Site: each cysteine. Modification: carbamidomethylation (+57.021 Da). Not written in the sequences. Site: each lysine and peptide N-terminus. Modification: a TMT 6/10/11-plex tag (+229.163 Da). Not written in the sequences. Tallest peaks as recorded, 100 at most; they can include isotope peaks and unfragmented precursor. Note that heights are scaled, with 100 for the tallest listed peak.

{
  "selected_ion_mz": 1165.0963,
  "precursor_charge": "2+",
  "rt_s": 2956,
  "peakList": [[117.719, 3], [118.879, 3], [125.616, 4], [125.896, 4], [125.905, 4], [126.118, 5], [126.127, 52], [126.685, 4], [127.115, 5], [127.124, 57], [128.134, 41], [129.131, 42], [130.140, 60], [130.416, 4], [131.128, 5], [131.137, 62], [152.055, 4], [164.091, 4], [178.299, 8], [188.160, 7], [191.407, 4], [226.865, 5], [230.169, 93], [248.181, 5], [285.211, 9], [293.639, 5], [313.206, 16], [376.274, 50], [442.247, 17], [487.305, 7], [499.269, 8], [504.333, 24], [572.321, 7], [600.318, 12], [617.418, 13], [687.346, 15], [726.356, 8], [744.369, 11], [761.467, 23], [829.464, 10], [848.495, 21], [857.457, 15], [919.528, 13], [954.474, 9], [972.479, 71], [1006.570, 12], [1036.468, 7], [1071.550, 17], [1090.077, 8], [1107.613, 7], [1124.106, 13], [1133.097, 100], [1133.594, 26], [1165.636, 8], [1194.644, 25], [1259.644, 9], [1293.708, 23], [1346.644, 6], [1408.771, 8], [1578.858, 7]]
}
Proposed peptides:
- M[Oxidation]EGTSGLDVSTSASGSLQK 99%
Modifications: oxidation on M1
Molecular formula: C90[13C]8H167N23[15N]2O37S
Calculated mass: 2328.1885 Da
Precursor mass error: -4.5 ppm
Explained intensity: 84%
Bonds covered: 12 of 18
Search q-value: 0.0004
Source protein: Mitotic spindle assembly checkpoint protein MAD1 (Mad1l1, Q9WTX8)
Species: Mus musculus
Observed mass: 2328.178 Da
Stretches of unproven order: M1-S5, G6-L7, G15-S16
Interpreted peaks: [(1133.097, "prec-CH4SO^2"), (230.169, "cleaved tag"), (972.479, "b8-CH4SO"), (131.137, "tag reporter"), (130.140, "tag reporter"), (127.124, "tag reporter"), (126.127, "tag reporter"), (376.274, "y1"), (129.131, "tag reporter"), (128.134, "tag reporter"), (1133.594, "prec-CH4SO^2 M+1"), (1194.644, "y10"), (504.333, "y2"), (1293.708, "y11"), (761.467, "y5"), (848.495, "y6"), (442.247, "b2-CH4SO"), (1071.550, "b9-CH4SO"), (687.346, "b5-CH4SO"), (857.457, "b7-CH4SO"), (919.528, "y7"), (617.418, "y3"), (1006.570, "y8"), (600.318, "b4-CH4SO"), (744.369, "b6-CH4SO"), (1408.771, "y12"), (499.269, "b3-CH4SO"), (1107.613, "y9"), (1036.468, "b8"), (1578.858, "y14"), (487.305, "y2-NH3"), (126.118, "tag reporter")]

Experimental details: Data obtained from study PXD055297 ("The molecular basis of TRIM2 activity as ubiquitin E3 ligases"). The study's record names Homo sapiens and Mus musculus. Digestion was done with trypsin. Fragmentation was carried out by HCD.